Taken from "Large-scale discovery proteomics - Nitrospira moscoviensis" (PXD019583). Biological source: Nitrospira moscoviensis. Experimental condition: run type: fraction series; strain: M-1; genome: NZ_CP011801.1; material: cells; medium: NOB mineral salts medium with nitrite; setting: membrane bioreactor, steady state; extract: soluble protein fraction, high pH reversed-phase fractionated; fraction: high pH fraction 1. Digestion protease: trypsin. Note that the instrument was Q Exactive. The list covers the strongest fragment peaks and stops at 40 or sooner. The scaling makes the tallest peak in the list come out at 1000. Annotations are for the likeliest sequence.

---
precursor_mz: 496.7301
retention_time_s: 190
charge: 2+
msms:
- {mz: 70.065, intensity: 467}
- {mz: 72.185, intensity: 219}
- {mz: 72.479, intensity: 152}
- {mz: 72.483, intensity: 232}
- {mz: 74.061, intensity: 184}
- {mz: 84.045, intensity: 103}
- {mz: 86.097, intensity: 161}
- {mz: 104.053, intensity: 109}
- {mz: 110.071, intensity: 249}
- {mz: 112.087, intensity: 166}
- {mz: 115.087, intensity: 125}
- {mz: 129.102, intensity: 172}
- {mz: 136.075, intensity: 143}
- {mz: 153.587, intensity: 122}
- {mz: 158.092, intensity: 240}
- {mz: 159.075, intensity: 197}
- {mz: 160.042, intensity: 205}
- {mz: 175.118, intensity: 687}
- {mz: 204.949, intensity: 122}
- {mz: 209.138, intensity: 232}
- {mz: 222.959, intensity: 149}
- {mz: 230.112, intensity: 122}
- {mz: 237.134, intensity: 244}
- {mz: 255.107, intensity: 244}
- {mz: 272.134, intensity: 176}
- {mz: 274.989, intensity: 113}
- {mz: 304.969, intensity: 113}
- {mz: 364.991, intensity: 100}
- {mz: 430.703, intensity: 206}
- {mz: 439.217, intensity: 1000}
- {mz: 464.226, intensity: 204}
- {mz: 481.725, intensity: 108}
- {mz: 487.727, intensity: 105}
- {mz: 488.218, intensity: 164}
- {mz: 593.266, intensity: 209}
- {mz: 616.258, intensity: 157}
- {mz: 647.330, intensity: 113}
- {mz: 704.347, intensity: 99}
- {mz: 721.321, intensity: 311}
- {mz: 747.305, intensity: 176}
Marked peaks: 175.118 is y1+ +R; 464.226 is y4+ +SMA; 593.266 is y5+ +E; 721.321 is y6+ +Q; 439.217 is y7++ +R; 272.134 is b2+ +DR; 616.258 is b5+ +QES; 747.305 is b6+ +M; 158.092 is y1-NH3+; 430.703 is y7-NH3++; 255.107 is b2-NH3+; 487.727 is parent-H2O++; 488.218 is parent-NH3++; 84.045 is E-H2O immonium; 104.053 is M immonium; 112.087 is R-NH3 immonium
Rank 1: DRQESMAR
Estimated confidence: high
Mods: none | Intensity explained: 51% | Bond coverage: 7 of 7 | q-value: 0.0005 | Protein's organism: Nitrospira moscoviensis | Measured neutral mass: 991.446 Da